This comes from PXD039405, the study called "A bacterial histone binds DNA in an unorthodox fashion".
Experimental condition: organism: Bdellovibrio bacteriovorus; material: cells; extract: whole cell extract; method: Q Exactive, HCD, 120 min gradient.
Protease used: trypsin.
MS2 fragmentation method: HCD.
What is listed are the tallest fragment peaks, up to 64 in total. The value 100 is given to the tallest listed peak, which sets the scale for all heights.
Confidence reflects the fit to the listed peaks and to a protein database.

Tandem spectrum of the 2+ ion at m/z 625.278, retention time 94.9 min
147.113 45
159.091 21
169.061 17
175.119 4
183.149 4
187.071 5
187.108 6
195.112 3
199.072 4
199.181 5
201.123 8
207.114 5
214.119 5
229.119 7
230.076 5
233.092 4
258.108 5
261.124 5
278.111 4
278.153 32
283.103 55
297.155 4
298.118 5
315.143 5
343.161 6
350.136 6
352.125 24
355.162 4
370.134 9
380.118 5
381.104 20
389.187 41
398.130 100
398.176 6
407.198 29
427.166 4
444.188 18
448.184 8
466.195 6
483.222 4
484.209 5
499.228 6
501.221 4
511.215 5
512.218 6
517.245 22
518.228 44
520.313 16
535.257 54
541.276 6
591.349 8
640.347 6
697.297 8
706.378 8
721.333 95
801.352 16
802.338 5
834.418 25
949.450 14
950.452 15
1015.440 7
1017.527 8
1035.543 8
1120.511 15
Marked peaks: 147.113 -> y1 | 159.091 -> immonium W | 169.061 -> b2-H2O | 187.071 -> b2 | 201.123 -> int DL-CO | 229.119 -> int DL | 230.076 -> int ND | 258.108 -> int QE | 261.124 -> y2-NH3 | 278.153 -> y2 | 283.103 -> b3-H2O | 315.143 -> int WQ | 343.161 -> int NDL | 389.187 -> y3-H2O | 398.130 -> b4-H2O | 407.198 -> y3 | 444.188 -> int WQE | 511.215 -> b5-H2O | 517.245 -> y4-H2O | 518.228 -> y4-NH3 | 535.257 -> y4 | 697.297 -> b6-H2O | 721.333 -> y5 | 834.418 -> y6 | 949.450 -> y7 | 950.452 -> y7 isotope | 1120.511 -> y9
Ranked matches:
* EGNDLWQEMK 0.99
Elemental formula: C53H80N14O19S
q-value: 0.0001
Organism: Bdellovibrio bacteriovorus
Neutral mass: 1248.541 Da
Residues the ladder does not order: none